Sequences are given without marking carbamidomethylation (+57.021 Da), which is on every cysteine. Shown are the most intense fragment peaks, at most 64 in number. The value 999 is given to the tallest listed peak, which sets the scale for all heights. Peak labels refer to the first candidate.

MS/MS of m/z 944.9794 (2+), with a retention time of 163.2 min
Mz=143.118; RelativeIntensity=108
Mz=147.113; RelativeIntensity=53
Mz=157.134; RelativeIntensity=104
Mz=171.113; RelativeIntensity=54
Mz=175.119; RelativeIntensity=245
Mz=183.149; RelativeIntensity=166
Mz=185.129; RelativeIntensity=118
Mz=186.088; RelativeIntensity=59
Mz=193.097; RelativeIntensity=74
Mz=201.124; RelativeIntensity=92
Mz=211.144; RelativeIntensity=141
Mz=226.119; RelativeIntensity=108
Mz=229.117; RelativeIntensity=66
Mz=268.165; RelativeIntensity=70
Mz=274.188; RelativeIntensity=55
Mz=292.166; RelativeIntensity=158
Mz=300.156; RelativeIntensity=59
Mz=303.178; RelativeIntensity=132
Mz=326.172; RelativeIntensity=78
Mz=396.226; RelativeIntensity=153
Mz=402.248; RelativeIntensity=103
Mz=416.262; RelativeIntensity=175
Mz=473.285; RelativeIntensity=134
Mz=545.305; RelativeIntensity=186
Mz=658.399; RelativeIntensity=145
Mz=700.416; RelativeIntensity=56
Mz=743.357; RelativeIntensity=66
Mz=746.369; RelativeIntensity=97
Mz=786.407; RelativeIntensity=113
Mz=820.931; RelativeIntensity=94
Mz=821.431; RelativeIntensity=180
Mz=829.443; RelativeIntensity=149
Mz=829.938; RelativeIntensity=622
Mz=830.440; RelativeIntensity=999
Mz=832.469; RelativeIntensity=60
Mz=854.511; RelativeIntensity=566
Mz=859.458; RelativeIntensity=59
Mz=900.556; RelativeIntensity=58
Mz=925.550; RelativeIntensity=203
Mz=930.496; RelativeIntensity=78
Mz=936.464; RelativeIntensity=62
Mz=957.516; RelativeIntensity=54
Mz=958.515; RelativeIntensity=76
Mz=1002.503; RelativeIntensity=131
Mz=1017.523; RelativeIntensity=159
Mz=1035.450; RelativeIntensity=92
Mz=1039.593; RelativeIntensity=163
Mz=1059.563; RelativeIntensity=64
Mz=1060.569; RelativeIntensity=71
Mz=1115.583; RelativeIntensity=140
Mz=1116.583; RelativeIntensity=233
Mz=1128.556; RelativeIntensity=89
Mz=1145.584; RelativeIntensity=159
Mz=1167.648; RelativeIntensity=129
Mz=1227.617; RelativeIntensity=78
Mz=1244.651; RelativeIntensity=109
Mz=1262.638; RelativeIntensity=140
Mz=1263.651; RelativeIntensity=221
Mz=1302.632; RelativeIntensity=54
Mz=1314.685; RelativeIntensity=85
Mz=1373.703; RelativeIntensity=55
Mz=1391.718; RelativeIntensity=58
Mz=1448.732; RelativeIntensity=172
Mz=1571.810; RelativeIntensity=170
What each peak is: a2 = 157.134; y1 = 175.119; b2 = 185.129; APV internal = 268.165; y2 = 303.178; y3 = 416.262; y4 = 545.305; y7 = 854.511; y8 = 925.550; parent-NH3^2 = 936.464; b9 = 1035.450; y9 = 1039.593; y10 = 1167.648; y11 = 1314.685
Putative peptide: ALFDQM(+15.99)QNAPVLEIQR (90%)
PTMs: oxidation on M6; Precursor error: -3.7 ppm; Intensity explained: 26%; Cleavages seen: 10 of 15; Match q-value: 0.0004; Measured neutral mass: 1887.944 Da
Probable co-eluting peptide: DIPLGQFGTQEQVAGAVR (2+), giving b2 = 229.117; y2 = 274.188; b3 = 326.172; y4 = 402.248; y5 = 473.285; y7 = 700.416; y9 = 957.516; y11 = 1115.583

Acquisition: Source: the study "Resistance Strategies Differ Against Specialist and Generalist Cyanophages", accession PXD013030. Conditions of this sample: organism: Synechococcus; treatment: cyanophage infection. Protein cleavage by trypsin. Instrument = Q Exactive; fragmentation = HCD.